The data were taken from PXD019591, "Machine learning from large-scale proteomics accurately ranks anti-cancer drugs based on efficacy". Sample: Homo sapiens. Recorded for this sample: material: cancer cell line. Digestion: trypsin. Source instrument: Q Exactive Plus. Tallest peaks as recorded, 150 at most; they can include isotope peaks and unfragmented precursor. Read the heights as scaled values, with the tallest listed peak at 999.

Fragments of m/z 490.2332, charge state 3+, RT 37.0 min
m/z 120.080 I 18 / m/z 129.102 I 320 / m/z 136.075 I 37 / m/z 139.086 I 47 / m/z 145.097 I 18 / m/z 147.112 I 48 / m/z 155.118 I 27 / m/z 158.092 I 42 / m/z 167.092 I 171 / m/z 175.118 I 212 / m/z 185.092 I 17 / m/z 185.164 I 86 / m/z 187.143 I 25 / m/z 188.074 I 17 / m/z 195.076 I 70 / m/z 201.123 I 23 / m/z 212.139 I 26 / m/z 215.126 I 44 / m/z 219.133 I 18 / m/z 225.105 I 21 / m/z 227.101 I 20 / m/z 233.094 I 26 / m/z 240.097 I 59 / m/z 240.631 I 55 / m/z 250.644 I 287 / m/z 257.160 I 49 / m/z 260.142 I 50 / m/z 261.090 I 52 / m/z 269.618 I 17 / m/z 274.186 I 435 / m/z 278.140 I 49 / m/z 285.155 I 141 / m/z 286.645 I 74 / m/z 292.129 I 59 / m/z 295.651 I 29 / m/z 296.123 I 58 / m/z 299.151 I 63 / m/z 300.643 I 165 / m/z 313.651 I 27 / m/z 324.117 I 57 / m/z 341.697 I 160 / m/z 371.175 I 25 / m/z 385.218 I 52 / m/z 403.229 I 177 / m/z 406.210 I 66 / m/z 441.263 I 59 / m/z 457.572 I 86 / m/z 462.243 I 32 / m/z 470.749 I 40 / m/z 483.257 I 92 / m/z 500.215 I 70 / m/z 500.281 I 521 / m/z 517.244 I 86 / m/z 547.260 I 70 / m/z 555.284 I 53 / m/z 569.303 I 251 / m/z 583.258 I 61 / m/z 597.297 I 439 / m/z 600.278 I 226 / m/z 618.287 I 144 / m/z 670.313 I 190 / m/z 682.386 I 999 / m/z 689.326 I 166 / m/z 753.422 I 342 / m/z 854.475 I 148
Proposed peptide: KMEQTALS(+79.97)PEVR
Confidence in the match: secure
PTMs: phosphorylation on S8 | Monoisotopic mass: 1467.6793 Da | Intensity explained: 66% | Backbone bonds with an ion: 8 of 11 | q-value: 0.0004 | Species: Homo sapiens | Neutral mass: 1467.678 Da | Cleavage: one end was not made by the enzyme
Annotation:
| m/z | ion |
|---|---|
| 158.092 | y1-NH3 |
| 175.118 | y1 |
| 227.101 | PE internal |
| 233.094 | ME-CO internal |
| 250.644 | y4^2 |
| 257.160 | y2-NH3 |
| 260.142 | b2 |
| 261.090 | ME internal |
| 274.186 | y2 |
| 285.155 | y5-H3PO4^2 |
| 300.643 | b5-H2O^2 |
| 341.697 | y6-H3PO4^2 |
| 371.175 | b3-H2O |
| 385.218 | y3-H2O |
| 403.229 | y3 |
| 457.572 | p-H3PO4^3 |
| 483.257 | y4-NH3 |
| 500.215 | b4-NH3 |
| 500.281 | y4 |
| 517.244 | b4 |
| 569.303 | y5-H3PO4 |
| 600.278 | b5-H2O |
| 618.287 | b5 |
| 682.386 | y6-H3PO4 |
| 689.326 | b6 |
| 753.422 | y7-H3PO4 |
| 854.475 | y8-H3PO4 |